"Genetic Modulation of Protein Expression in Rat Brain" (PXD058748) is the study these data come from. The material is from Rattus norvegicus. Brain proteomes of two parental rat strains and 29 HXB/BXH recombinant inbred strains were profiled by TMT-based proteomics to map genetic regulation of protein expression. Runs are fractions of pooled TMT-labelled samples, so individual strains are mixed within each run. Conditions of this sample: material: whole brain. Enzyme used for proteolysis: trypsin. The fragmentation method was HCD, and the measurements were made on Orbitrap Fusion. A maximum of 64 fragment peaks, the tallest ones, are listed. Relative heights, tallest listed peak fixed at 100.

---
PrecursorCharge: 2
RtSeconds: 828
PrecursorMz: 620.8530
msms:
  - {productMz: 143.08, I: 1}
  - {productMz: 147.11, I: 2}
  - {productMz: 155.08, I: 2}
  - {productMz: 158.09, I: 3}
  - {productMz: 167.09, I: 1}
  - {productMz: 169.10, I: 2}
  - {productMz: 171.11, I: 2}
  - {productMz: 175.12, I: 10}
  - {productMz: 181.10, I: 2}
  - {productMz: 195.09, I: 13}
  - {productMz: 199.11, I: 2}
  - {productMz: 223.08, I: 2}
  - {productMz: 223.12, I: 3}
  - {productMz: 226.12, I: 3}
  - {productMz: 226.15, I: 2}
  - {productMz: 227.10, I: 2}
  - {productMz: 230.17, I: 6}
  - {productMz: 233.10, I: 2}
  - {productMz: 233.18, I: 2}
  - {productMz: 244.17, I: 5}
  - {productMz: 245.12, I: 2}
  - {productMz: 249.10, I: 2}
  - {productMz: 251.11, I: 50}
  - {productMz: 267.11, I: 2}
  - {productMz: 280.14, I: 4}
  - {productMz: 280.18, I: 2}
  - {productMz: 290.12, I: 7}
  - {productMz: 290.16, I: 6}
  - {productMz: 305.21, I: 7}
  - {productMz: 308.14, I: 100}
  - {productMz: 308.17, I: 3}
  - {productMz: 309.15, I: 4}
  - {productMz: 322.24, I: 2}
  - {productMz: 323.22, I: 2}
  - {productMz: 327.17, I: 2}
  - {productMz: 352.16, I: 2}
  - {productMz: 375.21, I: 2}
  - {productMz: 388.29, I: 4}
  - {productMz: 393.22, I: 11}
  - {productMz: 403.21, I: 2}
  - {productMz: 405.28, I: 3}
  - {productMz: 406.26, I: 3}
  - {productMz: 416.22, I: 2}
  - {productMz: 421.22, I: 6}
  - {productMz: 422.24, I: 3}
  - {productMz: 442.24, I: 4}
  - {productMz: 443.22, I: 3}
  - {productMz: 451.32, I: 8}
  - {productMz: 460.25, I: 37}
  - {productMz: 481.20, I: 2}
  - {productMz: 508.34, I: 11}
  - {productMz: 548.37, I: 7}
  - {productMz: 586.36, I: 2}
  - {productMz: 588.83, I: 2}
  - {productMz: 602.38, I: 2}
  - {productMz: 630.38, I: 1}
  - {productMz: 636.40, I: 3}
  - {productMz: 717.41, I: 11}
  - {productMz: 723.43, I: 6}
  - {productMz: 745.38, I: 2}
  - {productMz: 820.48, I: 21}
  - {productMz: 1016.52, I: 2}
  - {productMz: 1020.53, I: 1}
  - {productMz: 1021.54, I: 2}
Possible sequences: {"[+42.0106]-AHGIPSQGK[+304.2071]": "99%"}
Molecular formula: C48[13C]7H90N14[15N]2O16
Calculated mass: 1239.6896 Da
Error: +1.5 ppm
Matched intensity: 61%
Bond coverage: 7 of 8
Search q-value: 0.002
Residues whose order the peaks leave open: A1-H2
Fragment annotation: internal HG-CO 167.09, internal GI 171.11, internal HG 195.09, a2+ 223.12, b2-H2O+ 233.10, b2+ 251.11, a3+ 280.14, b3-H2O+ 290.12, intact tag 305.21, b3+ 308.14, internal HGI 308.17, a4+ 393.22, b4-H2O+ 403.21, b4+ 421.22, y1+ 451.32, y2+ 508.34, y3+ 636.40, y4+ 723.43, y5+ 820.48